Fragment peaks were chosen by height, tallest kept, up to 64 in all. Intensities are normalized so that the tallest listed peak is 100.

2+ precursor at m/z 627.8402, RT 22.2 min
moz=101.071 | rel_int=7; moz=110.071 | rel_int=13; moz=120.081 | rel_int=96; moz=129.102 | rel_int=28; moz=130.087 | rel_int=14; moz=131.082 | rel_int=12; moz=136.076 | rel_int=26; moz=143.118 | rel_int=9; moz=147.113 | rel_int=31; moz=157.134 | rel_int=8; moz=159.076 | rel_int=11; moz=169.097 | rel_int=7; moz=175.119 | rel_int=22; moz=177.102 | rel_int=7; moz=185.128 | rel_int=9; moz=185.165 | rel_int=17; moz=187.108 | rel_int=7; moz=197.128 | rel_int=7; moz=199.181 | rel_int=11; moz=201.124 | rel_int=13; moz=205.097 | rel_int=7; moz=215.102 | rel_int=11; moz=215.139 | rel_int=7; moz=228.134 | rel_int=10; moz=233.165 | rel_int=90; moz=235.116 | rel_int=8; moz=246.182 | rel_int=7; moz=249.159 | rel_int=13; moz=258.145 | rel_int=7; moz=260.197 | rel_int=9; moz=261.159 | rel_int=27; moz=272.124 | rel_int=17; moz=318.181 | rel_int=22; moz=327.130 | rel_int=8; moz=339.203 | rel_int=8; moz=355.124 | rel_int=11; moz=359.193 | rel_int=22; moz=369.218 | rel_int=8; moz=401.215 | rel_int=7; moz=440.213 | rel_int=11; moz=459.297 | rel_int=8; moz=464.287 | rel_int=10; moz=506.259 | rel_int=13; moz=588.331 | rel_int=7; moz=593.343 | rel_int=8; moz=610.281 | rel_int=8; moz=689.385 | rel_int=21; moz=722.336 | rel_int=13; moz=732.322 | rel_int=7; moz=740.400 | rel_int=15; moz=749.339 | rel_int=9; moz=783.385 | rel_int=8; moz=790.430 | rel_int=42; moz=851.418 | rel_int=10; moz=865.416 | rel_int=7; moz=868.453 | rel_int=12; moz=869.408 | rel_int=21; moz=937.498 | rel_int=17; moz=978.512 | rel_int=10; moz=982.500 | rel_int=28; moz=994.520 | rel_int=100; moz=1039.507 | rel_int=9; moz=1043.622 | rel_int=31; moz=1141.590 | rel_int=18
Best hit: LFGFTTENVVK - secure, 99%
Mods: none; Elemental formula: C59H91N13O17; Mass error: +0.2 ppm; Share of listed intensity explained: 49%; Backbone bonds with an ion: 9 of 10; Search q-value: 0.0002; Neutral mass: 1253.666 Da; Stretches of unproven order: N8-V9
Explained peaks:
moz=101.071 | rel_int=7 | ion=unknown; moz=110.071 | rel_int=13 | ion=unknown; moz=120.081 | rel_int=96 | ion=imm(F); moz=129.102 | rel_int=28 | ion=y1-H2O; moz=130.087 | rel_int=14 | ion=y1-NH3; moz=131.082 | rel_int=12 | ion=unknown; moz=136.076 | rel_int=26 | ion=unknown; moz=143.118 | rel_int=9 | ion=unknown; moz=147.113 | rel_int=31 | ion=y1; moz=157.134 | rel_int=8 | ion=unknown; moz=159.076 | rel_int=11 | ion=unknown; moz=169.097 | rel_int=7 | ion=unknown; moz=175.119 | rel_int=22 | ion=unknown; moz=177.102 | rel_int=7 | ion=internal FG-CO; moz=185.128 | rel_int=9 | ion=unknown; moz=185.165 | rel_int=17 | ion=unknown; moz=187.108 | rel_int=7 | ion=unknown; moz=197.128 | rel_int=7 | ion=unknown; moz=199.181 | rel_int=11 | ion=unknown; moz=201.124 | rel_int=13 | ion=unknown; moz=205.097 | rel_int=7 | ion=internal FG; moz=215.102 | rel_int=11 | ion=unknown; moz=215.139 | rel_int=7 | ion=unknown; moz=228.134 | rel_int=10 | ion=unknown; moz=233.165 | rel_int=90 | ion=a2; moz=235.116 | rel_int=8 | ion=unknown; moz=246.182 | rel_int=7 | ion=y2; moz=249.159 | rel_int=13 | ion=unknown; moz=258.145 | rel_int=7 | ion=unknown; moz=260.197 | rel_int=9 | ion=unknown; moz=261.159 | rel_int=27 | ion=b2; moz=272.124 | rel_int=17 | ion=unknown; moz=318.181 | rel_int=22 | ion=b3; moz=327.130 | rel_int=8 | ion=unknown; moz=339.203 | rel_int=8 | ion=unknown; moz=355.124 | rel_int=11 | ion=unknown; moz=359.193 | rel_int=22 | ion=unknown; moz=369.218 | rel_int=8 | ion=unknown; moz=401.215 | rel_int=7 | ion=unknown; moz=440.213 | rel_int=11 | ion=unknown; moz=459.297 | rel_int=8 | ion=y4; moz=464.287 | rel_int=10 | ion=unknown; moz=506.259 | rel_int=13 | ion=unknown; moz=588.331 | rel_int=7 | ion=y5; moz=593.343 | rel_int=8 | ion=unknown; moz=610.281 | rel_int=8 | ion=unknown; moz=689.385 | rel_int=21 | ion=y6; moz=722.336 | rel_int=13 | ion=unknown; moz=732.322 | rel_int=7 | ion=unknown; moz=740.400 | rel_int=15 | ion=unknown; moz=749.339 | rel_int=9 | ion=unknown; moz=783.385 | rel_int=8 | ion=unknown; moz=790.430 | rel_int=42 | ion=y7; moz=851.418 | rel_int=10 | ion=unknown; moz=865.416 | rel_int=7 | ion=unknown; moz=868.453 | rel_int=12 | ion=unknown; moz=869.408 | rel_int=21 | ion=unknown; moz=937.498 | rel_int=17 | ion=y8; moz=978.512 | rel_int=10 | ion=unknown; moz=982.500 | rel_int=28 | ion=unknown; moz=994.520 | rel_int=100 | ion=y9; moz=1039.507 | rel_int=9 | ion=unknown; moz=1043.622 | rel_int=31 | ion=unknown; moz=1141.590 | rel_int=18 | ion=y10

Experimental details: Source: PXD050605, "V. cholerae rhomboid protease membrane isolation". Sampled organism(s): Vibrio cholerae O1 biovar El Tor str. N16961. Membrane fractions of Vibrio cholerae wild type, a glpG deletion mutant and an rssP insertion mutant were compared by label-free proteomics. The aim was to find proteins that need the rhomboid proteases GlpG or RssP for membrane localization. Proteolysis: trypsin. Data acquired on Orbitrap Fusion Lumos.